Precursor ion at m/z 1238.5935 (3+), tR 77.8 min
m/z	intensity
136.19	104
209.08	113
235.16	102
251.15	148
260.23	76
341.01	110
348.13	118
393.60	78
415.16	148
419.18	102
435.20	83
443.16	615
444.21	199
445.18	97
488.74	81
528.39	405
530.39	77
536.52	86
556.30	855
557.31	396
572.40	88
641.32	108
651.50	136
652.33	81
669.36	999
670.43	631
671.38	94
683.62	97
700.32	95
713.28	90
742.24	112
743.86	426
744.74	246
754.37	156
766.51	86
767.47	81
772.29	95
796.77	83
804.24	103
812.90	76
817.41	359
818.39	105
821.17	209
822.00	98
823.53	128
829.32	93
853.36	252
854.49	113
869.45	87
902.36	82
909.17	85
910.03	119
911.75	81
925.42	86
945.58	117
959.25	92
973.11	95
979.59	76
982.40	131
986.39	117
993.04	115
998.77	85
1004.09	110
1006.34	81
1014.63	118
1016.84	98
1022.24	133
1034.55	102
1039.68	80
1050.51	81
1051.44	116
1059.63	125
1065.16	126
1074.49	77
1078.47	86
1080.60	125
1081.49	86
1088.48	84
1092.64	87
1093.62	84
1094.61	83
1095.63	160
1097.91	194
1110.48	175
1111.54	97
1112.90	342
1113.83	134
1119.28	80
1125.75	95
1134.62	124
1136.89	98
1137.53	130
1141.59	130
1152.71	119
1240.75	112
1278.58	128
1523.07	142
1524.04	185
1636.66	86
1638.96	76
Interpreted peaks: y2 = 260.23 | y10 = 1110.48 | y18^2 = 959.25 | y21^2 = 1112.90 | b2 = 235.16 | b4 = 443.16 | b5 = 556.30 | b6 = 669.36 | b7 = 766.51 | b8 = 853.36 | y8-NH3 = 979.59 | a4 = 415.16 | b16^2 or y23^3 = 817.41 | b4+i = 444.21 | b5+i = 557.31 | b8+i = 854.49 | y10+i = 1111.54
Putative peptide: SFAHLLPSPEPSPEGSYVGQHSQGLGGHYADSYLK as its M+1 isotope
ID confidence: possible
Other candidates: SFAHLLPSPEPSPEGSYVGQHSQ(+0.98)GLGGHYADSYLK - unlikely; SFAHLLPSPEPSPEGSYVGQ(+0.98)HSQGLGGHYADSYLK - unlikely
Observed mass: 3712.759 Da (M+1 peak)

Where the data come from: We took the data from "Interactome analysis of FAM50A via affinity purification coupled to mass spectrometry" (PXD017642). Source organism: Homo sapiens. Recorded for this sample: strain: HEK-293T/17; material: cells, whole-cell extract; extract: streptavidin affinity purification, on-bead tryptic digest. Protease for the digest: trypsin. Acquired on Orbitrap Fusion with HCD. The fragment scans are low resolution (about ±0.5 m/z).